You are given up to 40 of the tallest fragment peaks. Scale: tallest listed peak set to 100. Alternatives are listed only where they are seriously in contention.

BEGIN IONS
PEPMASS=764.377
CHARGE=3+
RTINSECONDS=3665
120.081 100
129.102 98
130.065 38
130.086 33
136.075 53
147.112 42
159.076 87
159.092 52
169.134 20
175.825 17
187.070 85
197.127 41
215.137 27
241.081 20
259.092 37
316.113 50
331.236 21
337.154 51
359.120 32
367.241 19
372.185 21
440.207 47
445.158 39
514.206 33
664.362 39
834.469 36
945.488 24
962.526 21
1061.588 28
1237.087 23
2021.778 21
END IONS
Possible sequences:
1. DAEEIDGGEKWVQGLFADAIK (0.90)
Elemental formula: C102H155N25O35 | Intensity explained: 72% | Precursor neutral mass: 2290.109 Da
Peak labels: y1 (147.112), y3 (331.236), y6 (664.362), y8 (834.469), y9 (962.526), y10 (1061.588), b2 (187.070), b3 (316.113), b4 (445.158), y1-H2O (129.102), y1-NH3 (130.086), y9-NH3 (945.488), b10-NH3^2+ (514.206), a2 (159.076), internal EE-H2O (241.081), internal EE (259.092), internal DGGE (359.120), internal GGEK (372.185), immonium F (120.081), immonium W (159.092)

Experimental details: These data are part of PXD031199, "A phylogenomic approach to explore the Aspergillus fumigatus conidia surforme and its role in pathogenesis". Recorded for this sample: material: conidial surface peptides (trypsin shaving); medium: potato dextrose agar. Digestion protease: trypsin. Spectrometer: Q Exactive HF.